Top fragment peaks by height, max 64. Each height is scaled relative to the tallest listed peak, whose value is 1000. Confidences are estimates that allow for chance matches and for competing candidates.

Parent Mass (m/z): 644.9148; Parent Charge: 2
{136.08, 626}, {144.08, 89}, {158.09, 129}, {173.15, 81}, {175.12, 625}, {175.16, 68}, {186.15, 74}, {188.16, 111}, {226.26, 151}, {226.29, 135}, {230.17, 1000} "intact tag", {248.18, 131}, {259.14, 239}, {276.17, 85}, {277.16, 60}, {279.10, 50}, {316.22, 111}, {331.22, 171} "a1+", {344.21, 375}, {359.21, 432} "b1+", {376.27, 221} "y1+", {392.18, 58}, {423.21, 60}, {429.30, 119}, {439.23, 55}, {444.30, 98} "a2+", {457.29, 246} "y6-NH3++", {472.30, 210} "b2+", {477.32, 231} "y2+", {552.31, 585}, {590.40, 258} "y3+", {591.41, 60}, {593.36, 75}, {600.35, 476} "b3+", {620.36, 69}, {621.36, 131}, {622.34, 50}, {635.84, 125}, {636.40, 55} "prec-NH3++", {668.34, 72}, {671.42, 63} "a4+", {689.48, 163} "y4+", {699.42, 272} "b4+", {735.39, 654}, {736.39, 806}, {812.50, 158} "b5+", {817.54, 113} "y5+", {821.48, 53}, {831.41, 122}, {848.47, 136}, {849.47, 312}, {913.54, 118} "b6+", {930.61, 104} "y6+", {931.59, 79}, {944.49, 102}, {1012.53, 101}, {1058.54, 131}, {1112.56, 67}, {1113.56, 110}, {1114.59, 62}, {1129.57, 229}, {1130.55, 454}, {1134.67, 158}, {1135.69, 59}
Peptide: (+229.16)-ELQVLTK(+229.16)
Assignment confidence: very strong, 99%
Other candidates: none close
Bond coverage: 6 of 6 | From protein: Xaa-Arg dipeptidase (PM20D2, Q8IYS1) | Position in protein: 282-288 | Measured neutral mass: 1287.815 Da | Residues the ladder does not order: none

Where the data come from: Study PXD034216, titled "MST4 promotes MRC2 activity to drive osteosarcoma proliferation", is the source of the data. Source species: Homo sapiens. The protease here was trypsin. Measured on Orbitrap Fusion (HCD).